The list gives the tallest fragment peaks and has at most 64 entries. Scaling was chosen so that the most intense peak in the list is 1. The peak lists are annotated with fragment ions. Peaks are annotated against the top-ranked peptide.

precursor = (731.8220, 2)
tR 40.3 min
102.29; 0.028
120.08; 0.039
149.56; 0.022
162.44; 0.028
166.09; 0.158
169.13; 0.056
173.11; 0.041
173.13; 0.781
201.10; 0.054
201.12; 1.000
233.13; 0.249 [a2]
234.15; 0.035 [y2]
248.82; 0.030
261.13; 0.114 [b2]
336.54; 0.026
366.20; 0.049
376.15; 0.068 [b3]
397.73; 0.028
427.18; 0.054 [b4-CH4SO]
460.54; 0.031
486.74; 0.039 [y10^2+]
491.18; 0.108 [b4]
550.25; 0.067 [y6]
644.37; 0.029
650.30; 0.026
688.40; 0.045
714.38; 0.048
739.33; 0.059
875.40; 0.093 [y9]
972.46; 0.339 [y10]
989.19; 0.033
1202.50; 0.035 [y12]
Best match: M[Oxidation]LDDPPLDGGSDSK 90%
Chemical formula: C59H95N15O26S; Theoretical neutral mass: 1461.6293 Da; Mass error: +0.1 ppm; Matched intensity: 32%; Cleavages seen: 6 of 13; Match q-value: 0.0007; Protein match: Uncharacterized protein (Mp_4g05140, A0AAF6B6J3); Location: 1349-1362; Precursor neutral mass: 1461.629 Da

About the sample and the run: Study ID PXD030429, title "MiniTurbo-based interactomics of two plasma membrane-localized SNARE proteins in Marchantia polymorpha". The sample was sourced from Marchantia polymorpha. Digestion of the proteins employed trypsin. Fragmentation by HCD; spectra measured on Q Exactive.